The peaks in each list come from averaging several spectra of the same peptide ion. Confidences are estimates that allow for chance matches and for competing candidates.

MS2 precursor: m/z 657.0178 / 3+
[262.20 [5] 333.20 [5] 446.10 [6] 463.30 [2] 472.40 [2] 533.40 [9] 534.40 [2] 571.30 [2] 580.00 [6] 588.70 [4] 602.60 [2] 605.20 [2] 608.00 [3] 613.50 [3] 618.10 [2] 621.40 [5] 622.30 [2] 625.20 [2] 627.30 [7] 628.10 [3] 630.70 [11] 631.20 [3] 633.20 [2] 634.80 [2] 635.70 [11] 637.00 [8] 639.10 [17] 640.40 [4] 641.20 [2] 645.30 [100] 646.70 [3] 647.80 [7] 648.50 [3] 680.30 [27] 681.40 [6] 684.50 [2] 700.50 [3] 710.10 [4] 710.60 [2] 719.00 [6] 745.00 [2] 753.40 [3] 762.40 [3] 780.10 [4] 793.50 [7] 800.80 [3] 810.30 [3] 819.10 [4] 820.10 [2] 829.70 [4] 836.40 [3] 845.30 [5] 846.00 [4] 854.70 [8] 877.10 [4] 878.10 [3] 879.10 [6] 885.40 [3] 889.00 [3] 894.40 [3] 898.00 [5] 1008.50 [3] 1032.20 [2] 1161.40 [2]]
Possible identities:
#1 EFKPSISTANTLFSIASR (prob. 0.99)
PTMs: none; Elemental formula: C88H141N23O28; Backbone bonds with an ion: 8 of 17; Residues the ladder does not order: E1-A9, N10-T11
Fragment assignments:
ion	m/z
y2+	262.20
y3+	333.20
y5+	533.40
y5+ M+1	534.40
b5-H2O+	571.30
b12++	645.30
y6+	680.30
y6+ M+1	681.40
b13++	719.00
b14++	762.40
y7+	793.50
b15++	819.10
b17++	898.00
y9+	1008.50

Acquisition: Species of origin: Schizosaccharomyces pombe. The method of fragmentation was CID. Fragment tolerance: 0.5 m/z.